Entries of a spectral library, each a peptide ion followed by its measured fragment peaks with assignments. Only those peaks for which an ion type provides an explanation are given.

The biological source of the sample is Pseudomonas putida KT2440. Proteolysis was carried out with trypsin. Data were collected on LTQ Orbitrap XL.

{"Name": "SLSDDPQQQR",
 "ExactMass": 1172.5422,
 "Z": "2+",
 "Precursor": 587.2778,
 "peakList": [[86.097, 8, "imm(L/I)"], [173.128, 100, "a2+"], [175.119, 9, "y1+"], [201.123, 34, "b2+"], [203.066, 4, "internal SD"], [288.155, 1, "b3+"], [303.177, 5, "y2+"], [318.092, 9, "internal SDD"], [328.677, 13, "y5++"], [386.191, 2, "y6++"], [431.232, 4, "y3+"], [656.348, 63, "y5+"], [771.372, 8, "y6+"], [886.398, 8, "y7+"], [973.433, 37, "y8+"]]}
P(correct): 0.99